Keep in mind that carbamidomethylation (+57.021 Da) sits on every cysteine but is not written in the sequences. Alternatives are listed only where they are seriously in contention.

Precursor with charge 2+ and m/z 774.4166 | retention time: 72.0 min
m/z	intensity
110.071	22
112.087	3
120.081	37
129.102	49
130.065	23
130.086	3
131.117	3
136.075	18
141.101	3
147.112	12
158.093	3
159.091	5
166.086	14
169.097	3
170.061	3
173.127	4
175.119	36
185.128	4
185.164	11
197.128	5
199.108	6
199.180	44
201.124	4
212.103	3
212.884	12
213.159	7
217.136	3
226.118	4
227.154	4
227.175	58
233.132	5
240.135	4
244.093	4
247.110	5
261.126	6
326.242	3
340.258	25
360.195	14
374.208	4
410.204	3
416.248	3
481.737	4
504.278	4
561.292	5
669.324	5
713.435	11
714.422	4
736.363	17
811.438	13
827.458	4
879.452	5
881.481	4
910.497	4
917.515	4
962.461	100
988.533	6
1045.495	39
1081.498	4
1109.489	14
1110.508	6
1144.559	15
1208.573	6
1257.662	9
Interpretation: LILVM(+15.99)PETMSIER (prob. 45%); alternatively LILVM(+15.99)PETMSLER (prob. 45%)
Labelled peaks for the leading candidate:
mz,ion
175.119,y(1)
504.278,y(4)
736.363,y(6)
962.461,y(8)
481.737,y(8)²⁺
1109.489,y(9)
1208.573,y(10)
227.175,b(2)
340.258,b(3)
158.093,y(1)-NH3
1045.495,y(9)-CH4SO
199.180,a(2)
173.127,internal SI-CO
185.164,internal LV-CO
201.124,internal SI
213.159,internal LV
247.110,internal VM(+15.99)
326.242,internal ILV
360.195,internal LVM(+15.99)
112.087,imm. R-NH3

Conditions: The sample derives from Hyphomicrobium sp. MC8b. Recorded for this sample: strain: MC8b; material: cells; medium: mineral minimal medium; time: exponential phase; genome: PRJEB40967. The peptides result from digestion with trypsin. The spectra were recorded on Q Exactive HF.